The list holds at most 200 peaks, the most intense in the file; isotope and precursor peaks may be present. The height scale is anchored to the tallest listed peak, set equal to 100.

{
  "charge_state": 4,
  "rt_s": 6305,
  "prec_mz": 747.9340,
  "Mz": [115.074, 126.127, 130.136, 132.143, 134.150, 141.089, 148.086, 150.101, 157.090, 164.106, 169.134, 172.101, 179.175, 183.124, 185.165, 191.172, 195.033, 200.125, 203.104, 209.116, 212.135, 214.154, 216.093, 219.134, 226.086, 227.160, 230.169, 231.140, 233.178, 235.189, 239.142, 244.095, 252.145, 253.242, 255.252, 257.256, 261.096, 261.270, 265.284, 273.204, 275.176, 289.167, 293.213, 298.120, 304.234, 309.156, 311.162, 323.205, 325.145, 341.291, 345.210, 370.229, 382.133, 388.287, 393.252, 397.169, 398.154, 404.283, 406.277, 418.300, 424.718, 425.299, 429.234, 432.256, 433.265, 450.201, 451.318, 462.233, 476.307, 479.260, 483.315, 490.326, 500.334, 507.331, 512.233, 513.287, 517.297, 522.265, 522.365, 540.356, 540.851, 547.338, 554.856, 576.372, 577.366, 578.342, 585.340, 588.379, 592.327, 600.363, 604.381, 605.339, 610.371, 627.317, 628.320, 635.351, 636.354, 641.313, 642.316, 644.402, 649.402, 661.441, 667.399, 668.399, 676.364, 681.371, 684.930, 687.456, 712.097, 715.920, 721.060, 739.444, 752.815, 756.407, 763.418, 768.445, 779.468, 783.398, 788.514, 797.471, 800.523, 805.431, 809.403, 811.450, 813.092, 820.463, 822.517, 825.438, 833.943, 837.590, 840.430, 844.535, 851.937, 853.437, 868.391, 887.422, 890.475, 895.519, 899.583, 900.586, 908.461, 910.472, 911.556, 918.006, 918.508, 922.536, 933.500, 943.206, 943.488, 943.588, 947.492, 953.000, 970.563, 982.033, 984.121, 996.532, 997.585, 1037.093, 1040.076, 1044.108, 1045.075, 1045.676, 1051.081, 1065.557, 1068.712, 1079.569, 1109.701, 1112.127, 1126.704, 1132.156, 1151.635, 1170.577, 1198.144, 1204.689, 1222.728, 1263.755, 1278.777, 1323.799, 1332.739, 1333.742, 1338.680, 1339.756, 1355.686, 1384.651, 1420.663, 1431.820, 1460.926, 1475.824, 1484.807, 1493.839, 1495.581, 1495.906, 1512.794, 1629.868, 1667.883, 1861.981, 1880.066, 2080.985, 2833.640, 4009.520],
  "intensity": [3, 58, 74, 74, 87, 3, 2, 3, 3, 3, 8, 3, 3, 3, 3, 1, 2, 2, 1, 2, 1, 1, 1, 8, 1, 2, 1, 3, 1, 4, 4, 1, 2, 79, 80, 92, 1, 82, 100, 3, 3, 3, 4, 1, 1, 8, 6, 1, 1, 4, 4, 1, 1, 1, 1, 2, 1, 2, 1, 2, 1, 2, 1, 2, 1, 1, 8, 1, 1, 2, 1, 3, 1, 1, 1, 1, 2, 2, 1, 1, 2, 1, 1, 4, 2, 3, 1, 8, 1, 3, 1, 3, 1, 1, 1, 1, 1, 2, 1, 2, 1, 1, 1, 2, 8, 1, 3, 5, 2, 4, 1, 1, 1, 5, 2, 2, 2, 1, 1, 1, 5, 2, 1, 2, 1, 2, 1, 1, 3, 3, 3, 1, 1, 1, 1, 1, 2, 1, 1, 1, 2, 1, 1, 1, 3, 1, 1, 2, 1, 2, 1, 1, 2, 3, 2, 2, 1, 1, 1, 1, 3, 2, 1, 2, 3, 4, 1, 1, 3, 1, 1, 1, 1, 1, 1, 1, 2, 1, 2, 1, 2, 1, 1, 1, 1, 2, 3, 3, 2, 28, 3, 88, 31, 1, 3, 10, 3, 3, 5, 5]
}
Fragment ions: 126.127 -> reporter ion | 130.136 -> reporter ion | 132.143 -> reporter ion | 134.150 -> reporter ion | 451.318 -> y(1) | 588.379 -> y(2) | 676.364 -> b(5) | 687.456 -> y(3) | 800.523 -> y(4) | 805.431 -> b(11)^2 | 825.438 -> b(12)-NH3^2 | 833.943 -> b(12)^2 | 1109.701 -> y(7)-NH3 | 1151.635 -> b(18)^2 | 1484.807 -> a(10) | 1512.794 -> b(10)
Best hit: (+304.21)-GAGDAMESGK(+304.21)PGPVQVVLVHK(+304.21)
ID confidence: 90%
Other possibilities: none
Theoretical neutral mass: 2987.7048 Da
Matched intensity: 29%
Bonds covered: 8 of 20
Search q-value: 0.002
From protein: Atlastin GTPase 3 (Atl3, A0A8C2QK54)
Protein positions: 14-34
Order taken from the database: G1-A5, M6-K10, P13-V17

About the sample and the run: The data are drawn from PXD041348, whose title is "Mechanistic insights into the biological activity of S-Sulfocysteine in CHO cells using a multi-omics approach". Sample organism: Cricetulus griseus. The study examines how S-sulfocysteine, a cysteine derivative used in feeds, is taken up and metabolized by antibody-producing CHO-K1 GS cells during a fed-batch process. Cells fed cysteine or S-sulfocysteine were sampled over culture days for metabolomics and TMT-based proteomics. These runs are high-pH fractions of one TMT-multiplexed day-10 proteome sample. Recorded for this sample: run type: fraction series; strain: CHO-K1 GS; material: cells; extract: tryptic peptides, high pH reversed-phase fraction; fraction: fraction 3. Digestion enzyme: trypsin. Mass spectrometer: timsTOF Pro.